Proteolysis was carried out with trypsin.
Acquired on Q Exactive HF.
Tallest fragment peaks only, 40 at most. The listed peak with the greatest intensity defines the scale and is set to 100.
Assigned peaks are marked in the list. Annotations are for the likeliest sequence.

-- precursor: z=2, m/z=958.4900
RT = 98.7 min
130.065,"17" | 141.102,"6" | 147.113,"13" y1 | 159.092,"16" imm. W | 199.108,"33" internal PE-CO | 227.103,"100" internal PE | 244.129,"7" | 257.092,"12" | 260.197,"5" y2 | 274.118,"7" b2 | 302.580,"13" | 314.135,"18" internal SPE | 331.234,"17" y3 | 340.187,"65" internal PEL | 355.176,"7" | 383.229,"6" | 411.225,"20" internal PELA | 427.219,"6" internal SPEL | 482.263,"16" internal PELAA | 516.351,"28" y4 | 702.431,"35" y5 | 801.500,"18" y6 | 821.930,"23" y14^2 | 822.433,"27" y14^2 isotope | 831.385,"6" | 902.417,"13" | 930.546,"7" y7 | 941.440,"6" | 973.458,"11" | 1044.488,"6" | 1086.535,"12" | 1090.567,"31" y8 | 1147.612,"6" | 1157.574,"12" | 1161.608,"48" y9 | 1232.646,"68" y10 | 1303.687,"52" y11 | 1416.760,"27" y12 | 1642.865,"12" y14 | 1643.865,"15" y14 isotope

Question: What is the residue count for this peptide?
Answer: 16 residues long.

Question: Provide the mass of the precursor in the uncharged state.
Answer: The m/z less the proton mass (1.00728), all multiplied by 2, is 1914.965 Da.

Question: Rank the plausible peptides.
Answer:
  WSPELAAAC(cam)EVWK(cam)AIK: fairly high

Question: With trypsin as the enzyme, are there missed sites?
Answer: Count: 0.

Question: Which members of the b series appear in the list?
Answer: b2.

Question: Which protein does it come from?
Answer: Ribulose bisphosphate carboxylase large chain (rbcL, O63094), residues 451 to 466 (other genes whose proteins hold it: 1).

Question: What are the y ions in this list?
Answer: y1, y2, y3, y4, y5, y6, y7, y8, y9, y10, y11, y12 and y14.